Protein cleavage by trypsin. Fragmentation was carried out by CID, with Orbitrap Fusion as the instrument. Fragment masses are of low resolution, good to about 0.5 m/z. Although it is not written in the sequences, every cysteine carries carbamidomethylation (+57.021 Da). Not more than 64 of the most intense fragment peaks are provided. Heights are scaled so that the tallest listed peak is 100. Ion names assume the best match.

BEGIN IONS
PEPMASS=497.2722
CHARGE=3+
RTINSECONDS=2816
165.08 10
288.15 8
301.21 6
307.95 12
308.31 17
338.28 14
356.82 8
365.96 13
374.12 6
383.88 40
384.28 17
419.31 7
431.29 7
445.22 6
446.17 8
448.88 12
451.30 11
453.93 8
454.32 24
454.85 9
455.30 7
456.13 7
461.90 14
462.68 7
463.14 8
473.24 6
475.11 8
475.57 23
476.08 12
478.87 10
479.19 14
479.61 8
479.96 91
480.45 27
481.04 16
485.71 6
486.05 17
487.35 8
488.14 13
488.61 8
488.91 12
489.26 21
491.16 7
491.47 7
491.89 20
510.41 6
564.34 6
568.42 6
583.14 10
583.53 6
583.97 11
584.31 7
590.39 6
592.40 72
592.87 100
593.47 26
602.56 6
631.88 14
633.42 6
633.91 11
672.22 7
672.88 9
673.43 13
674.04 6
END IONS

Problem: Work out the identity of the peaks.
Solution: b11++ 592.87 | y8++ 454.32 | b9++ 486.05 | y2-H2O 288.15 | b5 583.53

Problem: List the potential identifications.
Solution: LRSLLCIGGVDMR, probability 95%

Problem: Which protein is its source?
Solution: Putative DEAD-box ATP-dependent RNA helicase 43 (RH43, Q9SZB4), residues 208 to 220 (not unique: other genes encoding it, 3).